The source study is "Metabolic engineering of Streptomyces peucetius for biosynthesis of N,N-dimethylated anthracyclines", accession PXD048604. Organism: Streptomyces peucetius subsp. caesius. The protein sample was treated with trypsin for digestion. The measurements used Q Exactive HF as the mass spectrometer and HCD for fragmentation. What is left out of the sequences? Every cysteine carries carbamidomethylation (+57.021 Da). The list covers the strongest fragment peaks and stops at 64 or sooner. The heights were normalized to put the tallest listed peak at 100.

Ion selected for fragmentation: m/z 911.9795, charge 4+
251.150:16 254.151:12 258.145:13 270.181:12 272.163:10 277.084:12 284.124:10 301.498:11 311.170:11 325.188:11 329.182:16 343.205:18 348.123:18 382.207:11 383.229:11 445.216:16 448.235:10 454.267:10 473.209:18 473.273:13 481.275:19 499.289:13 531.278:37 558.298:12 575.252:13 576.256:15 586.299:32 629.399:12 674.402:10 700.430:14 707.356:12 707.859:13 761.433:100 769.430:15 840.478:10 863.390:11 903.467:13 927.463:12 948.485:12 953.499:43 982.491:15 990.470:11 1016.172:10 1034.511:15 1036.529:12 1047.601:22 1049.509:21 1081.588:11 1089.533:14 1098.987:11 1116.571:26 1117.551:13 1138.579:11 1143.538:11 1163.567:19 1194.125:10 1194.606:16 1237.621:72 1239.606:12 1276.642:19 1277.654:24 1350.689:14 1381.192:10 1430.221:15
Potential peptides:
1) VGSLAAVTSPPYDVVVRPDGLHHLESADPYNIVR picked at isotope +1 (very low, 35%)
Neutral mass: 3643.889 Da (M+1 peak)
What each peak is:
| m/z | ion |
|---|---|
| 258.145 | internal GSL |
| 284.124 | internal ADP |
| 329.182 | internal GSLA |
| 481.275 | b6-H2O |
| 499.289 | b6 |
| 707.356 | y12^2+ |
| 707.859 | y12^2+ 13C |
| 761.433 | y6 |
| 953.499 | y25^3+ |
| 982.491 | y26^3+ |
| 1016.172 | y27^3+ |
| 1034.511 | y9 |
| 1036.529 | y18-NH3^2+ |
| 1163.567 | y10 |
| 1276.642 | y11 |
| 1277.654 | y11 13C |
| 1381.192 | y24^2+ |